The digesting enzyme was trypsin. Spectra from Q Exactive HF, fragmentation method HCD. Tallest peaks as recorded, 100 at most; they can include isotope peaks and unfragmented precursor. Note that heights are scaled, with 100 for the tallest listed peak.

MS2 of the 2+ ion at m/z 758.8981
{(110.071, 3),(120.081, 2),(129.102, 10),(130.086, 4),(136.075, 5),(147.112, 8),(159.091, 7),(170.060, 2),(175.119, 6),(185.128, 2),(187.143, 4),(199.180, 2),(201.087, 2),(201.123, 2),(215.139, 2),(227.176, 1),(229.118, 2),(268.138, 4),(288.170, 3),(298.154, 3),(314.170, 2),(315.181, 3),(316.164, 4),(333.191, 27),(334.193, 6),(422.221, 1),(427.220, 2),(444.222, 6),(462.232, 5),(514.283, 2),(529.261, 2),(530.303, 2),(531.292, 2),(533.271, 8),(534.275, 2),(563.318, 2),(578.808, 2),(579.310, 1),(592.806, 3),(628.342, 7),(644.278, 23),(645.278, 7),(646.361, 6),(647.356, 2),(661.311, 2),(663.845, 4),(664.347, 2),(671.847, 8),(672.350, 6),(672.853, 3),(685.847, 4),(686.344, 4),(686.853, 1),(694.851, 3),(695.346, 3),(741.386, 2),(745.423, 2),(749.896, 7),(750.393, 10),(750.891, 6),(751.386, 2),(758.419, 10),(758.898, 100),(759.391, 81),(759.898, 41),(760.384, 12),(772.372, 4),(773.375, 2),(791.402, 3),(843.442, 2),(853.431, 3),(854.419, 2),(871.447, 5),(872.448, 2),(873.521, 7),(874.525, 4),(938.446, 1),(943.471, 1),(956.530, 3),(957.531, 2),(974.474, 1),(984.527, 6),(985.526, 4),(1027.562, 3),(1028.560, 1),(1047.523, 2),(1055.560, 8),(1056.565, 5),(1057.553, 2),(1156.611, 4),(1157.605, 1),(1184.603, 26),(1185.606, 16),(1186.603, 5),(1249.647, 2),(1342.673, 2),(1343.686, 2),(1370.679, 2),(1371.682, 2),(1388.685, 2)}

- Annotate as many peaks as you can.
  y1 147.112 | y2 333.191 | y3 462.232 | y4 533.271 | y5 646.361 | y6 745.423 | y7 873.521 | y10 1249.647 | b2 268.138 | b5 644.278 | b6 772.372 | b7 871.447 | b8 984.527 | b9 1055.560 | b10 1184.603 | b10²⁺ 592.806 | b11 1370.679 | b11²⁺ 685.847 | y1-H2O 129.102 | y1-NH3 130.086 | y2-H2O 315.181 | y2-NH3 316.164 | y3-H2O 444.222 | y5-H2O 628.342 | b7-H2O 853.431 | b7-NH3 854.419 | b7-H2O²⁺ 427.220 | a7 843.442 | a8 956.530 | a9 1027.562 | a10 1156.611 | prec-H2O²⁺ 749.896 | prec-NH3²⁺ 750.393 | prec²⁺ 758.898 | int(LA) 185.128 | int(AE) 201.087 | int(LAE) 314.170 | Imm-F 120.081 | Imm-W 159.091 | y2 iso1 334.193 | y4 iso1 534.275 | b5 iso1 645.278 | b11²⁺ iso1 686.344 | prec-NH3²⁺ iso1 750.891 | prec-NH3²⁺ iso2 751.386 | b6 iso1 773.375 | b7 iso1 872.448 | y7 iso1 874.525 | a8 iso1 957.531 | b8 iso1 985.526 | a9 iso1 1028.560 | b9 iso1 1056.565 | a10 iso1 1157.605 | b10 iso1 1185.606 | b10 iso2 1186.603 | b11 iso1 1371.682

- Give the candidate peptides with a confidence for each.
  [Gln->pyro-Glu]-QRNFDKVLAEWK [high, 99%]

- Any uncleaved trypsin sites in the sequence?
  2, located after R2 and K6.

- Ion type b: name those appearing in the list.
  b2, b5, b6, b7, b8, b9, b10 and b11.

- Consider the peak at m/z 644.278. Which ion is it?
  What appears at m/z 644.278 is b5, namely the first 5 residues (QRNFD), charge 1+.